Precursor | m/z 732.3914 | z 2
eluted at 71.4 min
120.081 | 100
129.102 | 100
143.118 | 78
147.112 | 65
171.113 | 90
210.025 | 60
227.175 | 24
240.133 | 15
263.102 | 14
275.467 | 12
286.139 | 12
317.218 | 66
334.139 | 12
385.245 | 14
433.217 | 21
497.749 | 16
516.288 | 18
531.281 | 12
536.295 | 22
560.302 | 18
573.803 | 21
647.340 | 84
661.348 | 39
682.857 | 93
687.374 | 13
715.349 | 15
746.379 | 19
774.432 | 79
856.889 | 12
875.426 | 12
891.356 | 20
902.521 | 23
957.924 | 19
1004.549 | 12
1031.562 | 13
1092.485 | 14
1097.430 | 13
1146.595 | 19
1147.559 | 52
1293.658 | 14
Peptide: VAFDEKLTQDGLK
Chance of being right: 99%
PTMs: none; Calculated mass: 1462.7668 Da; Bonds covered: 10 of 12; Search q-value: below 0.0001; Taxon: Caenorhabditis elegans
Interpreted peaks: 120.08 -> imm. F, 129.10 -> y1-H2O, 143.12 -> a2, 147.11 -> y1, 171.11 -> b2, 263.10 -> int(FD), 286.14 -> int(DGL), 317.22 -> y3, 334.14 -> int(AFD), 516.29 -> y9 2+, 560.30 -> y5, 573.80 -> y10 2+, 647.34 -> y11 2+, 661.35 -> y6, 682.86 -> y12 2+, 774.43 -> y7, 902.52 -> y8, 1031.56 -> y9, 1146.60 -> y10, 1147.56 -> b10, 1293.66 -> y11

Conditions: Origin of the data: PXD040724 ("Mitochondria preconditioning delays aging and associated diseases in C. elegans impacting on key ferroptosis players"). Species of origin: Caenorhabditis elegans. Sample conditions: material: whole worms; extract: tryptic digest of worm lysate. Peptides were produced with trypsin as the protease. The instrument used was Q Exactive.